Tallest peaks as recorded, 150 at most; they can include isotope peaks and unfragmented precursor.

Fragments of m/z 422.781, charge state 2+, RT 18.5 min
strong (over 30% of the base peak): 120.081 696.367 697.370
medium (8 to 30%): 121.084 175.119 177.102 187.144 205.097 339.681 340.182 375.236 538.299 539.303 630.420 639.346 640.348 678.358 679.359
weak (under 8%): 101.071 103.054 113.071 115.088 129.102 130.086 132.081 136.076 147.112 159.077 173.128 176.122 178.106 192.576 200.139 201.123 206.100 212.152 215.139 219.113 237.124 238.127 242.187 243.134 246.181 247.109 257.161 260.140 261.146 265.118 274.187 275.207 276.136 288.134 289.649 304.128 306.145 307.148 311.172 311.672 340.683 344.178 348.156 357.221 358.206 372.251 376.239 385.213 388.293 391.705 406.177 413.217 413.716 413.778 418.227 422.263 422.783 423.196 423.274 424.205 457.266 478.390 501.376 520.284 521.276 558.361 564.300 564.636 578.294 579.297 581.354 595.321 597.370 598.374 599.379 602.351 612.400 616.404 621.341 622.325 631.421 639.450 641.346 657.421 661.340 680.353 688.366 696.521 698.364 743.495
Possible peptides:
1) TLELLKK	90%
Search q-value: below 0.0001
Labelled peaks: 147.112 = y1 | 275.207 = y2 | 388.293 = y3 | 501.376 = y4 | 630.420 = y5 | 743.495 = y6 | 372.251 = y6++ | 215.139 = b2 | 344.178 = b3 | 457.266 = b4 | 129.102 = y1-H2O | 130.086 = y1-NH3 | 612.400 = y5-H2O | 187.144 = a2 | 413.778 = prec-H2O++ | 631.421 = y5 isotope
Likely co-fragmented peptide: FGTYTVR, 2+, precursor 422.22. Ions: 175.119 = y1 | 205.097 = b2 | 274.187 = y2 | 306.145 = b3 | 375.236 = y3 | 538.299 = y4 | 639.346 = y5 | 696.367 = y6

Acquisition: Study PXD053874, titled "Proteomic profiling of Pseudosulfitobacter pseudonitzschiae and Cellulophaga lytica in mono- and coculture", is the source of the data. Species in the dataset: Cellulophaga lytica and Pseudosulfitobacter pseudonitzschiae. Experimental condition: material: cells from agar colonies; medium: RMAR agar (1.2% agar). The digest was prepared with trypsin. Peptides were fragmented with HCD and the spectra were recorded on Orbitrap Exploris 480.